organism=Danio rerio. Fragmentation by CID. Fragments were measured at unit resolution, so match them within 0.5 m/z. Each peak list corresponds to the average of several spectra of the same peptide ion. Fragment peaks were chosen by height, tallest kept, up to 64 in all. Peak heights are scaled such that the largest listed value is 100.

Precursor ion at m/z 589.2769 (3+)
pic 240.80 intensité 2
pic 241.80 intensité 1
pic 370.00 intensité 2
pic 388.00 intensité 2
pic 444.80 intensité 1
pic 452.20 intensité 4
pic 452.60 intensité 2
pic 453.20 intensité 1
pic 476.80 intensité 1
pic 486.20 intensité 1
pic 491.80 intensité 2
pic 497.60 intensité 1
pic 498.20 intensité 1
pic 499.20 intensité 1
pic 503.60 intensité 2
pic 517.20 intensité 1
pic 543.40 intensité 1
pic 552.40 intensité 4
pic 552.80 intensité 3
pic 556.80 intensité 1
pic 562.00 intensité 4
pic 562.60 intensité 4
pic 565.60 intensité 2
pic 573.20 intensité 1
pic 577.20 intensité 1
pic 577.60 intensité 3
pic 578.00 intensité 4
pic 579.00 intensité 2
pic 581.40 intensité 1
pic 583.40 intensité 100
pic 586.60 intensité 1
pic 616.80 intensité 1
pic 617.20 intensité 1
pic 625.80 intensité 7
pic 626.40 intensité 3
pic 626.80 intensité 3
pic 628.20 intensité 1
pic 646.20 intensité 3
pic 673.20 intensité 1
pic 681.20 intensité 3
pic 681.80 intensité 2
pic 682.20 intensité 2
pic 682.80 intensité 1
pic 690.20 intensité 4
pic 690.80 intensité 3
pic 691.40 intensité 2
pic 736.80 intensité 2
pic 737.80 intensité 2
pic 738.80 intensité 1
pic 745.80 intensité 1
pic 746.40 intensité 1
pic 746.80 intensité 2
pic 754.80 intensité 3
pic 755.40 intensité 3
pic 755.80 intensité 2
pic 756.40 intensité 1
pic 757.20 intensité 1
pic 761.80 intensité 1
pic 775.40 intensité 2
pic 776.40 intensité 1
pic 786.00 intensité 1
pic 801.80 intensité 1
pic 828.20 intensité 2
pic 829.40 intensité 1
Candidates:
1. QEEEM[Oxidation]SLKEEELQK (0.99)
Calculated monoisotopic mass: 1764.8088 Da | Intensity explained: 47%
Peak labels: 452.20: y7^2, 754.80: y12^2, 583.40: precursor-H2O^3